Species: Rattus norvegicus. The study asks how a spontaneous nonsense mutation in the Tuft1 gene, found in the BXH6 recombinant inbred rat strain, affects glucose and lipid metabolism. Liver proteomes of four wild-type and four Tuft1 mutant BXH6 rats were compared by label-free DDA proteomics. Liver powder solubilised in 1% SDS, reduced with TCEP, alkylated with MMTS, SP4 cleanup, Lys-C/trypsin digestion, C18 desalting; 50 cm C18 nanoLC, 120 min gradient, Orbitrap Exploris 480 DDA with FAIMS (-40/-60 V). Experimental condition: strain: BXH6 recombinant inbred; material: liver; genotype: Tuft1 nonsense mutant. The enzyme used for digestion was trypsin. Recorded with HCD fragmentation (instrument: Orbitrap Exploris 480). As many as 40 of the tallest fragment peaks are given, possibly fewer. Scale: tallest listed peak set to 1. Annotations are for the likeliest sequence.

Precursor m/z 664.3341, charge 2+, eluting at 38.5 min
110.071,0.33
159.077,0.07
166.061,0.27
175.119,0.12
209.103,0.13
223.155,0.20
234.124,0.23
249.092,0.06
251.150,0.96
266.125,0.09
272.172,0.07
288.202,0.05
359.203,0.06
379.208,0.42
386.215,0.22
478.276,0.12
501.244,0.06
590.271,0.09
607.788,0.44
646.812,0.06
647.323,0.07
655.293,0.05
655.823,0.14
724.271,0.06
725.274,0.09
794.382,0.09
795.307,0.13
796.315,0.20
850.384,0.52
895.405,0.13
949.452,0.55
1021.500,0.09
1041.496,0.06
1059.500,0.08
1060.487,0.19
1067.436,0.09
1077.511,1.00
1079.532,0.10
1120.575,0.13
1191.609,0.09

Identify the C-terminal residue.
Arginine [R].

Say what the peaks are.
110.071,immonium H
175.119,y1
223.155,a2
251.150,b2
266.125,int(HQ)
272.172,y2
379.208,b3
386.215,y3
478.276,b4
501.244,y4
607.788,y9++
655.823,precursor-NH3++
850.384,y6
949.452,y7
1059.500,y8-H2O
1060.487,y8-NH3
1077.511,y8

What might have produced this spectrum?
LHQVWYDNPR
Estimated confidence: very high

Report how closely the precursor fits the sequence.
We calculate m/z 664.3307, so the error is +5.1 ppm.

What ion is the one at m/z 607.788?
That peak, m/z 607.788, is y9++: the last 9 residues (HQVWYDNPR), charge 2+.

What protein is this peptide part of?
Di-N-acetylchitobiase (Ctbs, Q01460), residues 310 to 319.